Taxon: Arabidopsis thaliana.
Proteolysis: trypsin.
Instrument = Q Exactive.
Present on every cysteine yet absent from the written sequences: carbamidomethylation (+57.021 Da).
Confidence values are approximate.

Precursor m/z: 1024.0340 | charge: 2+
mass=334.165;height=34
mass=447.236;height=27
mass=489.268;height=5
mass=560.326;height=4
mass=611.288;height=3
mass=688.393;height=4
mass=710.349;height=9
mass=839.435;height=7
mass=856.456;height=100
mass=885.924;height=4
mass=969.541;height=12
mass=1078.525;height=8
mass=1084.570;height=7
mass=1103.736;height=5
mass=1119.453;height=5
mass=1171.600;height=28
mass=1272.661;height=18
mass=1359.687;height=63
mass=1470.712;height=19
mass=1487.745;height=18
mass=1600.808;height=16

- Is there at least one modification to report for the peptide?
  None.

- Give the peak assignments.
  447.236 b3
489.268 y4
560.326 b4
688.393 b5
839.435 y8-NH3
856.456 y8
969.541 y9
1078.525 b9
1084.570 y10
1171.600 y11
1272.661 y12
1359.687 y13
1470.712 y14-NH3
1487.745 y14
1600.808 y15

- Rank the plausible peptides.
  WFLLQSTSDIPGNVENVK
How sure: confident, 99%